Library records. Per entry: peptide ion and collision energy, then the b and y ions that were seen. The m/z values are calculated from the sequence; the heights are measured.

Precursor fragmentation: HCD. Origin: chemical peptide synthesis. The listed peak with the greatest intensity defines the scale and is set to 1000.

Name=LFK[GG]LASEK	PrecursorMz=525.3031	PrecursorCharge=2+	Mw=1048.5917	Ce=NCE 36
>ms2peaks
147.1128 = 310 = y(1)
261.1598 = 120 = b(2)
276.1554 = 110 = y(2)
363.1874 = 480 = y(3)
395.2269 = 50 = y(6)^2
434.2245 = 680 = y(4)
468.7611 = 250 = y(7)^2
503.2976 = 370 = b(3)
547.3086 = 1000 = y(5)
616.3817 = 40 = b(4)
687.4188 = 20 = b(5)
789.4465 = 930 = y(6)
936.5149 = 470 = y(7)

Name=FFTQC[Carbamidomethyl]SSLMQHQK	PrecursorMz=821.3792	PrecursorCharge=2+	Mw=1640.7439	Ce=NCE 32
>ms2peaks
147.1128 = 150 = y(1)
275.1714 = 190 = y(2)
295.1441 = 750 = b(2)
396.1918 = 220 = b(3)
412.2303 = 740 = y(3)
436.2263 = 30 = y(7)^2
479.7424 = 30 = y(8)^2
524.2504 = 60 = b(4)
540.2889 = 260 = y(4)
559.7577 = 90 = y(9)^2
623.7870 = 70 = y(10)^2
671.3293 = 500 = y(5)
674.3109 = 420 = y(11)^2
684.2972 = 80 = b(11)^2
747.8450 = 110 = y(12)^2
748.3265 = 30 = b(12)^2
784.4134 = 220 = y(6)
858.3451 = 30 = b(7)
871.4454 = 420 = y(7)
958.4775 = 790 = y(8)
1102.4696 = 30 = b(9)
1118.5082 = 1000 = y(9)
1230.5282 = 40 = b(10)
1246.5667 = 170 = y(10)
1347.6144 = 460 = y(11)
1367.5872 = 50 = b(11)

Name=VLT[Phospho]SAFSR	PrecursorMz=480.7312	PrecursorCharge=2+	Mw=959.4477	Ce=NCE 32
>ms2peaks
175.1190 = 280 = y(1)
213.1598 = 450 = b(2)
262.1510 = 140 = y(2)
394.1738 = 80 = b(3)
409.2194 = 400 = y(3)
431.1969 = 50 = y(7)^2
480.2565 = 750 = y(4)
567.2885 = 1000 = y(5)
748.3026 = 100 = y(6)

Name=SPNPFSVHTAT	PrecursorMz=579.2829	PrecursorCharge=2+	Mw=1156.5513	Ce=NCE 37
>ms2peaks
120.0655 = 170 = y(1)
185.0921 = 1000 = b(2)
191.1026 = 80 = y(2)
299.1350 = 170 = b(3)
396.1878 = 40 = b(4)
429.2092 = 780 = y(4)
430.2191 = 250 = y(8)^2
433.7114 = 80 = b(8)^2
528.2776 = 130 = y(5)
615.3097 = 330 = y(6)
729.3566 = 90 = b(7)
762.3781 = 200 = y(7)
859.4308 = 710 = y(8)
973.4738 = 120 = y(9)